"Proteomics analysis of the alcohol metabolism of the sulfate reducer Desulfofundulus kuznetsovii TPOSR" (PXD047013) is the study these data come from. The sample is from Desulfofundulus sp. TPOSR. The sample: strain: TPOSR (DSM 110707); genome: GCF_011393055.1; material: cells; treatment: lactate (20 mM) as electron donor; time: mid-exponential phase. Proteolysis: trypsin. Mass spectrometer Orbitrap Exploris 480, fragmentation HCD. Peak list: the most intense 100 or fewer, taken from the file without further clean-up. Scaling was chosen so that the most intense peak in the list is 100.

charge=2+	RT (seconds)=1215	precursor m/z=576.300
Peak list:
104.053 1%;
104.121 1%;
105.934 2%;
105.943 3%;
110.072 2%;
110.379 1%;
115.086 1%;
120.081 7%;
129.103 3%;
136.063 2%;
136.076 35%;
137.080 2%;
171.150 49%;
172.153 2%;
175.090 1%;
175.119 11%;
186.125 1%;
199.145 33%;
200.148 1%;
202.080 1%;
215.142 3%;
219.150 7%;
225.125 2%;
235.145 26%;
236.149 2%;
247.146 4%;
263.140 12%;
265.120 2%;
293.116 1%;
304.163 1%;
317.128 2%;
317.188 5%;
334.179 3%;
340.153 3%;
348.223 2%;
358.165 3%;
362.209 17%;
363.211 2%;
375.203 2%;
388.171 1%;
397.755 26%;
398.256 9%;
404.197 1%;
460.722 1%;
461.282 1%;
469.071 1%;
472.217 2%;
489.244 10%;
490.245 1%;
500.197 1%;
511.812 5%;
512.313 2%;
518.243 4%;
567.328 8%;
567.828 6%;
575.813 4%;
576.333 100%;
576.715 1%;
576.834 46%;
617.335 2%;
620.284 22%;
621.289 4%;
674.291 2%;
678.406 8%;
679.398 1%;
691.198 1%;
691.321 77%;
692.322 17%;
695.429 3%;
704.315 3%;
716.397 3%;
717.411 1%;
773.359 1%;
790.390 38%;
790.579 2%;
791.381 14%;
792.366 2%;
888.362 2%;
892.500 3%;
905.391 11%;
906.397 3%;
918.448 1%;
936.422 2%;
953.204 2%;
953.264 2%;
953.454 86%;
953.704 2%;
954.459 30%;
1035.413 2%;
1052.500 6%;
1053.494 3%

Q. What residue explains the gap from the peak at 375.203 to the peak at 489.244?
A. The gap is 114.041, which matches asparagine (N), residue mass 114.043.

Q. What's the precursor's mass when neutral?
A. 1150.585 Da, found by subtracting 1.00728 from the m/z and multiplying the difference by 2.

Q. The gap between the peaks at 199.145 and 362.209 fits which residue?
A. A gap of 163.064 fits tyrosine (Y), residue mass 163.063.

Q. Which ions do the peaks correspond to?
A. y1 at 175.119 | y2 at 304.163 | y3 at 375.203 | y4 at 489.244 | y5 at 620.284 | y6 at 691.321 | y7 at 790.390 | y8 at 953.454 | b2 at 199.145 | b3 at 362.209 | b4 at 461.282 | y4-NH3 at 472.217 | y6-NH3 at 674.291 | y7-NH3 at 773.359 | y8-NH3 at 936.422 | a2 at 171.150 | int. VY-CO at 235.145 | int. VY at 263.140 | int. AMN at 317.128 | int. YVA at 334.179 | M immonium at 104.053 | Y immonium at 136.076 | Y immonium M+1 at 137.080 | a2 M+1 at 172.153 | b2 M+1 at 200.148 | int. VY-CO M+1 at 236.149 | b3 M+1 at 363.211 | y4 M+1 at 490.245 | y5 M+1 at 621.289 | y6 M+1 at 692.322 | y8 M+1 at 954.459

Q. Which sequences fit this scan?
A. VVYVAMNAER (0.99)

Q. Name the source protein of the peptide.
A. Large subunit ribosomal protein L7A (SAMN02745219_03276, A0A1M6LZF7, Desulfofundulus thermosubterraneus), residues 45 to 54.

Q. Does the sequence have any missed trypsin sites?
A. Count: 0.